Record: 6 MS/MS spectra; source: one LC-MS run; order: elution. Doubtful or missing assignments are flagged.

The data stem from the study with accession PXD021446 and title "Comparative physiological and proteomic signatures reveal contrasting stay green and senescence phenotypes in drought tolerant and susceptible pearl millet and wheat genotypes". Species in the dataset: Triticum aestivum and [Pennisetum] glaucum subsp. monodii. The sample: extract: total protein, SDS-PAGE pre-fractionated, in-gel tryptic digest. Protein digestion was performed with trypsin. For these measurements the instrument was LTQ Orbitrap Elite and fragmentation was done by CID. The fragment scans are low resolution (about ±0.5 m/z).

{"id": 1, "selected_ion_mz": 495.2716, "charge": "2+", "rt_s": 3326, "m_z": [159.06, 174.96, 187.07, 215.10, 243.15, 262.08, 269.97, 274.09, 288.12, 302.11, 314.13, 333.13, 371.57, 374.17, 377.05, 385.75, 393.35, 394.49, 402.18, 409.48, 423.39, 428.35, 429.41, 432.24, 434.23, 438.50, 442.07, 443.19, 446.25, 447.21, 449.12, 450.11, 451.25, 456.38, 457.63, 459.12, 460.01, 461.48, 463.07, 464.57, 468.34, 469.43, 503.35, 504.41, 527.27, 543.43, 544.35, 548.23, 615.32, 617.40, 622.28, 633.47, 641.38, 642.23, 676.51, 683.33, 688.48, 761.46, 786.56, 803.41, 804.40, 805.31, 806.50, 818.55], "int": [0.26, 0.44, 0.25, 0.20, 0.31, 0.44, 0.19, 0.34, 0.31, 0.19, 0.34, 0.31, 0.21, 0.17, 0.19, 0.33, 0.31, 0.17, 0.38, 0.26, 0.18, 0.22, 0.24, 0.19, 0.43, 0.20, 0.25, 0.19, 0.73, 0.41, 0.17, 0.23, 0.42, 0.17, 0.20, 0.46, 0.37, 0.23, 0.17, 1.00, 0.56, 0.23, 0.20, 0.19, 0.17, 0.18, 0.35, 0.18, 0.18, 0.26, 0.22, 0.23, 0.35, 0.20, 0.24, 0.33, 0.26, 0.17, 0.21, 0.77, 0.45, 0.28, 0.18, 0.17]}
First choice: SVDAK(carb)LASR, probability 90%
Explained intensity: 30% | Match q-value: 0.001
Peak labels:
m/z 159.06: a2
m/z 174.96: y1
m/z 187.07: b2
m/z 262.08: y2
m/z 274.09: a3
m/z 302.11: b3
m/z 333.13: y3
m/z 402.18: y7++
m/z 446.25: y4
m/z 527.27: b5-NH3
m/z 544.35: b5
m/z 617.40: y5
m/z 688.48: y6
m/z 803.41: y7
m/z 804.40: y7 isotope

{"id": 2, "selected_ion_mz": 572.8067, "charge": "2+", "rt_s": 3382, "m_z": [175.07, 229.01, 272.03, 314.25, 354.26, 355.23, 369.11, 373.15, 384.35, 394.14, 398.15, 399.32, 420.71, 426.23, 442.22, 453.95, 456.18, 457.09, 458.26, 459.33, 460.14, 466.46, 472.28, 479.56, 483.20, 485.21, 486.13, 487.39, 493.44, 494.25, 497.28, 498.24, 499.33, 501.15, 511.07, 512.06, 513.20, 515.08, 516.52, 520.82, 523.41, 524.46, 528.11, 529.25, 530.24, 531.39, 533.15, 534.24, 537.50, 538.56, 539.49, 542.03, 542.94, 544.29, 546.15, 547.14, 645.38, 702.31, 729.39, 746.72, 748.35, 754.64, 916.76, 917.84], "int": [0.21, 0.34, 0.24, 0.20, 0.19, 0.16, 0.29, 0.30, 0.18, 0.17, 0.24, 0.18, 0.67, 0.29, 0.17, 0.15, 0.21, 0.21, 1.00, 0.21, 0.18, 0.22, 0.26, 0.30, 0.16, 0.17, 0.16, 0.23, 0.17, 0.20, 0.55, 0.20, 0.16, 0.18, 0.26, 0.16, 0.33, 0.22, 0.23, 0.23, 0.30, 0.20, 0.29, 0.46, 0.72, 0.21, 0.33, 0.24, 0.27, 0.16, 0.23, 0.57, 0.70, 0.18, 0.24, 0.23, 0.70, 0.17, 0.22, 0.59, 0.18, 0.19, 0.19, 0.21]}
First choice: NNGLTGEK(carb)LR, probability 85%
Explained intensity: 11% | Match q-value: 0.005
Peak labels:
m/z 175.07: y1
m/z 229.01: b2
m/z 483.20: b5-NH3
m/z 645.38: y5
m/z 746.72: y6

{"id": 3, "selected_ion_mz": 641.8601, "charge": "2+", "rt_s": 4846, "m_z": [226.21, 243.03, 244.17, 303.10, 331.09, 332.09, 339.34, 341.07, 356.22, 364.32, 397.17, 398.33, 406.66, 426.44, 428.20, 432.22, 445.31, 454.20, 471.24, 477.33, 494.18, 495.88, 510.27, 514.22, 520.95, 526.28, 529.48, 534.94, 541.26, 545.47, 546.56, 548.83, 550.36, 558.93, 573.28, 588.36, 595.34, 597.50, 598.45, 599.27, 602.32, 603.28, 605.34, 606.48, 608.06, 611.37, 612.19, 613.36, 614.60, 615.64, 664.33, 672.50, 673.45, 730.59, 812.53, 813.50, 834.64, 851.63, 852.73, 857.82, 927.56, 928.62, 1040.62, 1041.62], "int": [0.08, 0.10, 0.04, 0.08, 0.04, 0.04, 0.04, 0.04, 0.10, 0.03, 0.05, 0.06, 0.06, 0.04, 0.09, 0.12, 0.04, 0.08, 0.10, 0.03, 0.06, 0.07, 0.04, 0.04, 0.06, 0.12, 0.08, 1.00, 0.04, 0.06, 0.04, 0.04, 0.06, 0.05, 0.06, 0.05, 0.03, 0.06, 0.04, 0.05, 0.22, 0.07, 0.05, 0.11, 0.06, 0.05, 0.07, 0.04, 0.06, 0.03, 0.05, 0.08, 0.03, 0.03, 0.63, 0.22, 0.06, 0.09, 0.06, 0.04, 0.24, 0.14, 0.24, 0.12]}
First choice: AK(carb)LDPLGLEQR, probability 90%
Explained intensity: 49%
Peak labels:
m/z 226.21: b2-NH3
m/z 243.03: b2
m/z 303.10: y2
m/z 339.34: b3-NH3
m/z 356.22: b3
m/z 432.22: y3
m/z 454.20: b4-NH3
m/z 471.24: b4
m/z 545.47: y4
m/z 550.36: b5-H2O
m/z 602.32: y5
m/z 603.28: y5 isotope
m/z 606.48: y10++
m/z 664.33: b6-NH3
m/z 812.53: y7
m/z 813.50: y7 isotope
m/z 851.63: b8
m/z 852.73: b8 isotope
m/z 927.56: y8
m/z 928.62: y8 isotope
m/z 1040.62: y9
m/z 1041.62: y9 isotope

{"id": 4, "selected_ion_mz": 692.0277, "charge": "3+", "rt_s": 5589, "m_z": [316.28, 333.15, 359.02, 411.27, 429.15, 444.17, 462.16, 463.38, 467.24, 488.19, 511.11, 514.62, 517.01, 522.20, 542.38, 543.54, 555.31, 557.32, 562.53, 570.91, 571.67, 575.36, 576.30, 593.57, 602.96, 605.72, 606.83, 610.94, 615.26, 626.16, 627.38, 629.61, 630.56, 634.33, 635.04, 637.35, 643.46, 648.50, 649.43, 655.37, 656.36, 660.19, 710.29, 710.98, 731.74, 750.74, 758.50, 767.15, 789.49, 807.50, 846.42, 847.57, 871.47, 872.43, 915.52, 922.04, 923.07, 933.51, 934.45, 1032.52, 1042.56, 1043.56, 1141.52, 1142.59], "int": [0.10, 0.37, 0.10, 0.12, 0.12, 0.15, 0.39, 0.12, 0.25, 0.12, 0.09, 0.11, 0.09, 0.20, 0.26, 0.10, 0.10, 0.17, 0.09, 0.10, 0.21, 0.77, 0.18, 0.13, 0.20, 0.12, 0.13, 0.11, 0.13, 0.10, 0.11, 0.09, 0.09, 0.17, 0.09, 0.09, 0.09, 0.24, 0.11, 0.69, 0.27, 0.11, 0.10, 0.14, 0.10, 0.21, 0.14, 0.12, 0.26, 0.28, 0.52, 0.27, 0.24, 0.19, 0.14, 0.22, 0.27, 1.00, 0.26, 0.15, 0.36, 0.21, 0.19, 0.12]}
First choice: IGEELLSEK(carb)VSGVDLETGR, probability 90%
Explained intensity: 60% | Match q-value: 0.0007
Peak labels:
m/z 333.15: y3
m/z 429.15: b4
m/z 462.16: y4
m/z 467.24: y9++
m/z 517.01: y10++
m/z 542.38: b5
m/z 543.54: b5 isotope
m/z 557.32: y5-H2O
m/z 575.36: y5
m/z 576.30: y5 isotope
m/z 627.38: a6
m/z 637.35: b6-H2O
m/z 643.46: b12++
m/z 655.37: b6
m/z 656.36: b6 isotope
m/z 710.29: y13++
m/z 767.15: y14++
m/z 789.49: y7
m/z 846.42: y8
m/z 847.57: y8 isotope
m/z 871.47: b8 or b16++
m/z 922.04: b17++
m/z 933.51: y9
m/z 934.45: y9 isotope
m/z 1032.52: y10
m/z 1042.56: b9
m/z 1043.56: b9 isotope

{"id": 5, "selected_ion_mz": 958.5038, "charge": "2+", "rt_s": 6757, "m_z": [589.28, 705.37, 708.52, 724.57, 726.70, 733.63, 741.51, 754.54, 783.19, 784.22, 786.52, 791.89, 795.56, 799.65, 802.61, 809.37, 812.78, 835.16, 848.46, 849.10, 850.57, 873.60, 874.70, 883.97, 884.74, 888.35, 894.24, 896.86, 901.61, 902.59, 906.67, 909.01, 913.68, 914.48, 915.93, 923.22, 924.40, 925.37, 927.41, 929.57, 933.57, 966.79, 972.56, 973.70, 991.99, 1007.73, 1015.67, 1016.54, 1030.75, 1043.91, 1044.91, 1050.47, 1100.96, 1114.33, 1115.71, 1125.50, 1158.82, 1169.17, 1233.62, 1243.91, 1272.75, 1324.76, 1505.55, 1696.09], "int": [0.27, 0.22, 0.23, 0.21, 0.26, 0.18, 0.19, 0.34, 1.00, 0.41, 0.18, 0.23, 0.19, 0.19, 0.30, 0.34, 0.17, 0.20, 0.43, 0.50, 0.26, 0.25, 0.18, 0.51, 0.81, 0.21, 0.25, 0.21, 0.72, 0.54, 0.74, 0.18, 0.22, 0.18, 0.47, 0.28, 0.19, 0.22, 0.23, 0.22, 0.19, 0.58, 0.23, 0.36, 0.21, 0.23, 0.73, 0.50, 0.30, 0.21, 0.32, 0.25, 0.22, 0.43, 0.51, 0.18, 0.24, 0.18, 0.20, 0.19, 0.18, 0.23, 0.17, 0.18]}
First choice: AFNLIDGAVAANNPTLLAM, probability 60%
Peak labels:
m/z 741.51: y7-H2O
m/z 802.61: b8
m/z 873.60: y8
m/z 901.61: b9
m/z 902.59: b9 isotope
m/z 972.56: b10
m/z 1015.67: y10
m/z 1016.54: y10 isotope
m/z 1696.09: b17

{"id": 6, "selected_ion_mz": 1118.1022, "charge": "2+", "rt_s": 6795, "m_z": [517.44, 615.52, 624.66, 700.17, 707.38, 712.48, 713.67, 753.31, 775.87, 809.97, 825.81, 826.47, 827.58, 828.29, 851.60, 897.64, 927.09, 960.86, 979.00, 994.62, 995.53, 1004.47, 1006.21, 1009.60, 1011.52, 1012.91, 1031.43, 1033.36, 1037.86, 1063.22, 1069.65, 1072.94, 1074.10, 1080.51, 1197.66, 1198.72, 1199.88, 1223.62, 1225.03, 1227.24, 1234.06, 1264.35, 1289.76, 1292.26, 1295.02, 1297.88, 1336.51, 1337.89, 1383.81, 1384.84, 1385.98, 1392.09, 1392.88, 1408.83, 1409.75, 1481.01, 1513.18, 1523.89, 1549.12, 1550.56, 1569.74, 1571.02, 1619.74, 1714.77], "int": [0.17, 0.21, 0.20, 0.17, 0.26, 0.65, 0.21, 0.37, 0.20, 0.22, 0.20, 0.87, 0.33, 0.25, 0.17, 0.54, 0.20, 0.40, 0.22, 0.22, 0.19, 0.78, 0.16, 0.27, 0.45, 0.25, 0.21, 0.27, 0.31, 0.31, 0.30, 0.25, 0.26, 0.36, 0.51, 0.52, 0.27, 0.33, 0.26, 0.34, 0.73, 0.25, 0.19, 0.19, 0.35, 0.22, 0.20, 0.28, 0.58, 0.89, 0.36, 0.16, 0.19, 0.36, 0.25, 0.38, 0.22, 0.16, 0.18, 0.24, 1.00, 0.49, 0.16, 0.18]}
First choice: EVPILLGEWWNANPVEVIR selected as M+1, probability 98%
Explained intensity: 35% | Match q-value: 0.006
Peak labels:
m/z 615.52: y5
m/z 712.48: y6
m/z 713.67: y6 isotope
m/z 826.47: y7
m/z 827.58: y7 isotope
m/z 851.60: b8
m/z 897.64: y8
m/z 994.62: y9-NH3 or y17-H2O++
m/z 1009.60: a9
m/z 1011.52: y9
m/z 1197.66: y10
m/z 1223.62: b10
m/z 1337.89: b11
m/z 1383.81: y11
m/z 1408.83: b12
m/z 1409.75: b12 isotope
m/z 1569.74: y13
m/z 1619.74: b14